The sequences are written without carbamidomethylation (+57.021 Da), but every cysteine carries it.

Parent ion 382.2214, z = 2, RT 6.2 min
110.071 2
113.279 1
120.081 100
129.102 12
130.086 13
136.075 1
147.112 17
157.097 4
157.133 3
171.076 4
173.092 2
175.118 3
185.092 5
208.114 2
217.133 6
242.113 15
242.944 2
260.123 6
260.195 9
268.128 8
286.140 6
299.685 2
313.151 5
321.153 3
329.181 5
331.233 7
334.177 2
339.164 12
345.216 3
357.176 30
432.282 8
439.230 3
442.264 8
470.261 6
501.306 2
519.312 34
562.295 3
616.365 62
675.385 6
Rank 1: FPSTAIK
Posterior probability: 0.99
PTMs: none; Theoretical neutral mass: 762.4276 Da; Mass error: +0.9 ppm; Share of listed intensity explained: 84%; Bond coverage: 6 of 6; Residues whose order the peaks leave open: none
Identified fragments:
- 147.112: y1
- 260.195: y2
- 331.233: y3
- 432.282: y4
- 519.312: y5
- 616.365: y6
- 129.102: y1-H2O
- 130.086: y1-NH3
- 501.306: y5-H2O
- 217.133: a2
- 157.097: internal PS-CO
- 173.092: internal TA
- 185.092: internal PS
- 242.113: internal STA-H2O
- 260.123: internal STA
- 268.128: internal PST-H2O
- 286.140: internal PST
- 357.176: internal PSTA
- 470.261: internal PSTAI
- 120.081: Imm-F

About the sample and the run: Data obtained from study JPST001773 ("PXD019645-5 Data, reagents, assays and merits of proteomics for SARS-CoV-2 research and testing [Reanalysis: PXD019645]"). Protein cleavage by trypsin. Acquired on Orbitrap Fusion Lumos.